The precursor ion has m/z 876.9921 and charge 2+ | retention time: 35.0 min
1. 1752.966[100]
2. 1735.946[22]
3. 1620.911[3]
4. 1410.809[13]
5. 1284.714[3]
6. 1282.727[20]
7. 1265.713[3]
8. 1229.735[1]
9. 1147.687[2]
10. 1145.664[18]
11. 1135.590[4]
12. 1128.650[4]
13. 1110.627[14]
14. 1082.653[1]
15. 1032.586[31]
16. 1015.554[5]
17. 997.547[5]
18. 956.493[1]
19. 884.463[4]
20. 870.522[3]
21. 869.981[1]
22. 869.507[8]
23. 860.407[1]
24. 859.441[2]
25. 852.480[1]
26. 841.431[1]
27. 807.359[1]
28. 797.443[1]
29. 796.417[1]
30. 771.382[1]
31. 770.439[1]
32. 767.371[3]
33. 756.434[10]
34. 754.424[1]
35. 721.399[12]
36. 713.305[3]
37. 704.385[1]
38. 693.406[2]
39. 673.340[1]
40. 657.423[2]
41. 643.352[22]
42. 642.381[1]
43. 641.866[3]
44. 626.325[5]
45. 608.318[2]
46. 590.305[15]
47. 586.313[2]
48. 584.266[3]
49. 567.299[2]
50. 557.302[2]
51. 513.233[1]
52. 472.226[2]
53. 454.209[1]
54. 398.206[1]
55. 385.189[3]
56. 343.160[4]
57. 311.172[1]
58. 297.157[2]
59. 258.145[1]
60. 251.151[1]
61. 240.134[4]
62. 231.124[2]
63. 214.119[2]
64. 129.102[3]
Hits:
1) VNEKHIYLLPSGRIN [99%]
Mass error: +0.8 ppm | Explained intensity: 78% | Bond coverage: 10 of 14 | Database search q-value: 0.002 | Protein: Aspartate aminotransferase, cytoplasmic (GOT1, P17174) | Observed mass: 1751.970 Da
Interpreted peaks: 1752.966 p | 1032.586 y9 | 643.352 y6 | 1282.727 y11 | 1145.664 y10 | 590.305 b5-H2O | 1110.627 b9 | 1410.809 y12 | 721.399 b6 | 756.434 y7 | 869.507 y8 | 997.547 b8 | 1015.554 y9-NH3 | 626.325 y6-NH3 | 1128.650 y10-NH3 | 884.463 b7 | 240.134 int EK-H2O | 343.160 b3 | 641.866 y11++ | 1265.713 y11-NH3 | 1620.911 b14 | 608.318 b5 | 214.119 b2 | 693.406 a6 | 754.424 b13++ | 770.439 y13++ | 852.480 y8-NH3 | 251.151 int HI | 258.145 int EK

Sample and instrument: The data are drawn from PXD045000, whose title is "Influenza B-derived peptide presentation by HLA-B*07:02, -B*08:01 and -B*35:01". This one is from Homo sapiens. Recorded for this sample: strain: C1R.B*07:02; material: B-lymphoblastoid cells; genotype: transfected with HLA-B*07:02; treatment: uninfected; extract: HLA class I peptides immunopurified with W6/32 antibody; fraction: pool 8. No protease was used to prepare these peptides. Tandem mass spectra were obtained on Q Exactive.